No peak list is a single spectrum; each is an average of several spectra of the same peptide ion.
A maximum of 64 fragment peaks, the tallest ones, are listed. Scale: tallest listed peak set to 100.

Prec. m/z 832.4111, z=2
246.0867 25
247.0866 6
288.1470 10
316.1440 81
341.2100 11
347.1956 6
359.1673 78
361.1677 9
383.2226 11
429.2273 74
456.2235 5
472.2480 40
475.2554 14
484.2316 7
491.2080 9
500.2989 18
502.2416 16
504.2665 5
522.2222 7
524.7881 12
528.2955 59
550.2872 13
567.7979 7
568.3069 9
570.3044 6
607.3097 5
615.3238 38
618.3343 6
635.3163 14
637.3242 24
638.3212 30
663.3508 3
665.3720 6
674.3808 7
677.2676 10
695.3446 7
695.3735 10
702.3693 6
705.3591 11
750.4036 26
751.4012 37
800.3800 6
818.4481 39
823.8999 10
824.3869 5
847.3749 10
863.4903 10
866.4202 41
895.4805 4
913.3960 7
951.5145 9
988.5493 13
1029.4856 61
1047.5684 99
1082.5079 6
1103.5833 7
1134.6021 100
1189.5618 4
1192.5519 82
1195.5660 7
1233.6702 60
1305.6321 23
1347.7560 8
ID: MNLIYYDLYQATR
ID confidence: 99%
PTMs: none
Formula: C76H114N18O22S
Calculated monoisotopic mass: 1662.8076 Da
Order not shown by the fragments: M1-N2, A11-R13
Fragment ions: {"246.0867": "b2", "247.0866": "b2 isotope", "341.2100": "int. NLI", "347.1956": "y3", "359.1673": "b3", "472.2480": "b4", "475.2554": "y4", "504.2665": "int. NLIY", "607.3097": "a5", "635.3163": "b5", "638.3212": "y5", "751.4012": "y6", "823.8999": "precursor-NH3++", "866.4202": "y7", "913.3960": "b7", "1029.4856": "y8", "1189.5618": "b9", "1192.5519": "y9", "1305.6321": "y10"}

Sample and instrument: Organism: Zea mays. Fragmentation used: CID.